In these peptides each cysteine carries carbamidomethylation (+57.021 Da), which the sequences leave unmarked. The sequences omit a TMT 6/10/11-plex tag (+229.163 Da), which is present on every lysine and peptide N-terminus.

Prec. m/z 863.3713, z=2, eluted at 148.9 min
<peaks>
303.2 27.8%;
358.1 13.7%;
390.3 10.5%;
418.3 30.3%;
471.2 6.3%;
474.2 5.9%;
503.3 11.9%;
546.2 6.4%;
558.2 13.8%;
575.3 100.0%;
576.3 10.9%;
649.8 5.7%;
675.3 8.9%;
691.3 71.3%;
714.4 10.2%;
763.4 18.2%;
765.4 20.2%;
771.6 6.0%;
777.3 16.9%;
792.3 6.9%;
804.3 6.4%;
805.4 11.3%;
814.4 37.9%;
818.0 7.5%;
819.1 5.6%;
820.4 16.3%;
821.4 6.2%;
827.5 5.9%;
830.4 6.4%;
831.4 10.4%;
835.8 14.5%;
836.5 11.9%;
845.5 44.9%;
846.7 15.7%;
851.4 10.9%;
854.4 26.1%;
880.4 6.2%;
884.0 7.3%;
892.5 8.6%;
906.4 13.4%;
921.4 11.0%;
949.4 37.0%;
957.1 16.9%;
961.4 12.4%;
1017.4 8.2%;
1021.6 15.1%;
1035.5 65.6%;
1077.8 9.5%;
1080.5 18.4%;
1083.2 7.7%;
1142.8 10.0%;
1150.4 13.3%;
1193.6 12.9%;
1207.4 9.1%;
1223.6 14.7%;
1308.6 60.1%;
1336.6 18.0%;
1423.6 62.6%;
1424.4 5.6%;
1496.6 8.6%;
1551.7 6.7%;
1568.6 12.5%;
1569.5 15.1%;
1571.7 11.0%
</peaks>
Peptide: CWDEEMLDDAGR, probability 0.99
Theoretical neutral mass: 1724.7337 Da
Precursor mass error: -3.3 ppm
Share of listed intensity explained: 50%
Bond coverage: 10 of 11
Taxon: Rattus norvegicus
Neutral mass: 1724.728 Da
Peak annotations: 303.2 is y3+; 418.3 is y4+; 777.3 is y7+; 906.4 is y8+; 1035.5 is y9+; 1150.4 is y10+; 1336.6 is y11+; 390.3 is b1+; 576.3 is b2+; 691.3 is b3+; 820.4 is b4+; 949.4 is b5+; 1080.5 is b6+; 1193.6 is b7+; 1308.6 is b8+; 1423.6 is b9+; 1551.7 is b11+; 1017.4 is y9-H2O+; 558.2 is b2-H2O+; 792.3 is a4+; 921.4 is a5+; 854.4 is prec-H2O++; 821.4 is b4+ iso1

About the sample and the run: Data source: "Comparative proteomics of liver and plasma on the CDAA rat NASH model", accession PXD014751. Biological source: Rattus norvegicus. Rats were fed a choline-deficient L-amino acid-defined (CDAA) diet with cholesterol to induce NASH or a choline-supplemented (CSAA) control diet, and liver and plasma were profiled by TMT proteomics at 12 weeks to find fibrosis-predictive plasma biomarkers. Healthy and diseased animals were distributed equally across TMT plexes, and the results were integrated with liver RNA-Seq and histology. Experimental condition: strain: Han Wistar (RjHan:WI); time: 12 weeks on diet; diet: CDAA and CSAA animals mixed in one TMT plex. The proteins had been digested by trypsin. MS instrument: Orbitrap Fusion Lumos | fragmentation: CID. Fragment masses are of low resolution, good to about 0.5 m/z.